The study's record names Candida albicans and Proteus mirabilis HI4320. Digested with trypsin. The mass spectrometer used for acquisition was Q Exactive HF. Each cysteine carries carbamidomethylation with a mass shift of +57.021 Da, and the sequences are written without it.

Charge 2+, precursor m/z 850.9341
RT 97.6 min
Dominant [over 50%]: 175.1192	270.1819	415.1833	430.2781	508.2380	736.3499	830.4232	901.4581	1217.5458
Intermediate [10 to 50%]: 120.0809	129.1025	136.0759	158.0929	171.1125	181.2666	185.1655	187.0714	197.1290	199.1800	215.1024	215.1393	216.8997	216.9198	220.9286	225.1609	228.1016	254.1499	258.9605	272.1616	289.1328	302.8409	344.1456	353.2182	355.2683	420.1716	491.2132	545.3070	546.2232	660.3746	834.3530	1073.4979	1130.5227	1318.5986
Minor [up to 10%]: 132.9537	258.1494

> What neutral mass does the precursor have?
1699.854 Da, where the mass equals 2 times (m/z − 1.00728).

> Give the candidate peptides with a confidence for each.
{"IGVLTSGGDAPGMN[+0.9840]AAIR": "99%"}

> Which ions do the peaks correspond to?
175.12 y1, 430.28 y4, 545.31 y5, 830.42 y8, 901.46 y9, 1073.50 y11, 1130.52 y12, 1217.55 y13, 1318.60 y14, 171.11 b2, 270.18 b3, 158.09 y1-17, 187.07 DA internal, 197.13 LT-18 internal, 215.14 LT internal